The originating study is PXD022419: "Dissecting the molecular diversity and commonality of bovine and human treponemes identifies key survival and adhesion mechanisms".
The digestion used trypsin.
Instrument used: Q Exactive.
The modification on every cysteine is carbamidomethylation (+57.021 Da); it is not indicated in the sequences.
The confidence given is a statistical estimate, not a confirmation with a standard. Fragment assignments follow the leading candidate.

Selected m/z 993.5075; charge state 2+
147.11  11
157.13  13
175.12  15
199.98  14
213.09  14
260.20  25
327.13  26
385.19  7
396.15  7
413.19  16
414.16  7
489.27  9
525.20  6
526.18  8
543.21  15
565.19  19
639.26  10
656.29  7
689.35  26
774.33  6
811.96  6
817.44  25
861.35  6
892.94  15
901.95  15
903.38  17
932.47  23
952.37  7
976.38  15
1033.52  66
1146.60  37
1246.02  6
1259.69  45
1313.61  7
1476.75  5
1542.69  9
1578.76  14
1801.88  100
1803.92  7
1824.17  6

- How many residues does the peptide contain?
  Residues: 18.

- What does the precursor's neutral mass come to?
  With 1.00728 as the proton mass, (m/z − 1.00728) × 2 = 1985.000 Da.

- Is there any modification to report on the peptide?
  None.

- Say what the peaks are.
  {"147.11": "y1", "157.13": "a2", "213.09": "internal PD", "260.20": "y2", "327.13": "internal PDN", "414.16": "internal PDNS", "489.27": "y4", "543.21": "internal PDNSE", "656.29": "internal PDNSEL", "689.35": "y6", "817.44": "y7", "932.47": "y8", "1033.52": "y9", "1146.60": "y10", "1259.69": "y11", "1801.88": "y16"}

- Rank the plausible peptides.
  * ALPDNSELLTDKAENDLK, 99%

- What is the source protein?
  Tetratricopeptide repeat protein (FUT82_08490, A0AAE6ITK8, Treponema phagedenis), residues 638 to 655; number of other genes with the same peptide: 1.

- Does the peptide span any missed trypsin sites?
  Cleavage was missed after K12, for a total of 1.